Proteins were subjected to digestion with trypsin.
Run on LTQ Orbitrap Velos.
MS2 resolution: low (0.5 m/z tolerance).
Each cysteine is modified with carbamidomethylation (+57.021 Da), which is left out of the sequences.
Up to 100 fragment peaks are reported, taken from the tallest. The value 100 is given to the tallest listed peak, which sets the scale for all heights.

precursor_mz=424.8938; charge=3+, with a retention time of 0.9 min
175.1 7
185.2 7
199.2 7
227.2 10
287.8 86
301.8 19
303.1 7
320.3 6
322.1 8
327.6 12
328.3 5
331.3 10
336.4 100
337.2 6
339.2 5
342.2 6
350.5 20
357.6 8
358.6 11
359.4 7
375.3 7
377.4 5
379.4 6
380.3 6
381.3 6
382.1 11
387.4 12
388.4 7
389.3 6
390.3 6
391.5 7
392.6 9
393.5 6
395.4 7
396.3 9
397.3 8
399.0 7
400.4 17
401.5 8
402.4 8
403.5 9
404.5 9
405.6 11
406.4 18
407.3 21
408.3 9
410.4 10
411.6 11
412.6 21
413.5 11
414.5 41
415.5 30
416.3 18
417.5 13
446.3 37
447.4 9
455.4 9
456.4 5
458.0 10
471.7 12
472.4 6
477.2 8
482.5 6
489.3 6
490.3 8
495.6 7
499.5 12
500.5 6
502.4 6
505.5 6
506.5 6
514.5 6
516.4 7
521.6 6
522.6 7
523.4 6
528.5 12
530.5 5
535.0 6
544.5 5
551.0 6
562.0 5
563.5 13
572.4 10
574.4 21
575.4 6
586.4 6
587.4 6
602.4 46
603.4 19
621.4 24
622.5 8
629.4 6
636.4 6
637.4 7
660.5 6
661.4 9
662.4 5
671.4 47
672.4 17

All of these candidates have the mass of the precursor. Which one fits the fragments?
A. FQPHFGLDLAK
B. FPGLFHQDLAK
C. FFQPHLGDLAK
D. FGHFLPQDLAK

Chosen: D (FGHFLPQDLAK). Totals of matched b and y ions: 9 for A, 13 for B, 8 for C and 17 for D.

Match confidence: near certain, 99%
Annotated peaks:
y3 331.3
y4 446.3
y5 574.4
y5²⁺ 287.8
y6 671.4
y6²⁺ 336.4
y10²⁺ 563.5
b3 342.2
b4 489.3
b5 602.4
b5²⁺ 301.8
b6²⁺ 350.5
b7²⁺ 414.5
b8²⁺ 471.7
b9²⁺ 528.5
y4 13C 447.4
y5 13C 575.4
b5 13C 603.4
y6 13C 672.4